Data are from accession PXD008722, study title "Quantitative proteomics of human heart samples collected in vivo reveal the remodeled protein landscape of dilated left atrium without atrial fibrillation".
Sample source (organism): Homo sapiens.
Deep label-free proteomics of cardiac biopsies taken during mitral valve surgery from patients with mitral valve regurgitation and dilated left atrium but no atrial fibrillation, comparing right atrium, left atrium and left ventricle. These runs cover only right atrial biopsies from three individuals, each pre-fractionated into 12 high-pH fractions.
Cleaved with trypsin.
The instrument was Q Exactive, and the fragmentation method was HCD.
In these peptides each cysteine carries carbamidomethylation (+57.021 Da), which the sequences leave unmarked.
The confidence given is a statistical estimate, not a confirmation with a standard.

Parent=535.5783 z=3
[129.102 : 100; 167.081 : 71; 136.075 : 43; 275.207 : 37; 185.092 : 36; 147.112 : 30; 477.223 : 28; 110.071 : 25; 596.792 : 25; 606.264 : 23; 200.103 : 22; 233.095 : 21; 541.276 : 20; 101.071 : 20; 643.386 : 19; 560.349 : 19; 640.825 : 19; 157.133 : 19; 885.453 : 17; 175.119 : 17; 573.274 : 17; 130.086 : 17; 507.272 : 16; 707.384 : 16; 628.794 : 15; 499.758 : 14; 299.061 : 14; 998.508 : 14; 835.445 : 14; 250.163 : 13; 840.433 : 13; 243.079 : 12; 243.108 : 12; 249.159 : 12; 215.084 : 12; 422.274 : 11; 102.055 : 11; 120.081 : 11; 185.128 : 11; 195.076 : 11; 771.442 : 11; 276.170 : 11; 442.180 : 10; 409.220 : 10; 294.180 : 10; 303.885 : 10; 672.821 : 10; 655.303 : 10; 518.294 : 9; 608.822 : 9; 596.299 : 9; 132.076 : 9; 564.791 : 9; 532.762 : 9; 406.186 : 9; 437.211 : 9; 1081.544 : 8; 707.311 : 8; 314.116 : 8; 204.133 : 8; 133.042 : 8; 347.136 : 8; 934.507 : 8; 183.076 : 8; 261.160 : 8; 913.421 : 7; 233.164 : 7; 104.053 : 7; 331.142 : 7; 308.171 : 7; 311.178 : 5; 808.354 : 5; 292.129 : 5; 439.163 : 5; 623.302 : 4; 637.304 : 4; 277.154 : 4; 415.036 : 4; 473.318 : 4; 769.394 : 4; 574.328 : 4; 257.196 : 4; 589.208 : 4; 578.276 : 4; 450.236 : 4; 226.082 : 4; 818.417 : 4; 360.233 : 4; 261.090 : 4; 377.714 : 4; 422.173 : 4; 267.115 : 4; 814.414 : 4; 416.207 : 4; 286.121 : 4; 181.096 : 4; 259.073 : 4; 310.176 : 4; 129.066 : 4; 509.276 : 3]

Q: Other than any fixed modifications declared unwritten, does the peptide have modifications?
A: Yes. To be listed: oxidation on M5 and oxidation on M8.

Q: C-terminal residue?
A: K, lysine.

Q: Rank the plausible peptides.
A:
#1 EMAQM(ox)YQM(ox)SLRGK, 0.99

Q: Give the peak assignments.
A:
ion	m/z
y1-18	129.102
imm Y	136.075
y1	147.112
a2	233.095
y9-64(2+)	541.276
imm Q	101.071
y6-64	643.386
y5	560.349
y11-64(2+)	640.825
y9(2+)	573.274
y1-17	130.086
y6	707.384
y10-17(2+)	628.794
y8(2+)	499.758
y8	998.508
y7	835.445
b2-18	243.079
a1	102.055
y7-64	771.442
y7-18(2+)	409.220
y11(2+)	672.821
y9-64	1081.544
b3-18	314.116
y2	204.133
int(AQM(ox))	347.136
y8-64	934.507
imm M	104.053
int(MAQ)	331.142
int(QM(ox)Y)	439.163
y10(2+)	637.304
y4	473.318
b5-18	589.208
y7-17	818.417
y3	360.233
b2	261.090

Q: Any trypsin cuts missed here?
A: missed=1; after R11.

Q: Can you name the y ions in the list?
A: y1, y2, y3, y4, y5, y6, y7, y8, y9, y10 and y11.

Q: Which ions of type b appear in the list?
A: b2.

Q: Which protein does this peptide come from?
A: LIM domain-binding protein 3 (LDB3, O75112), residues 209 to 221.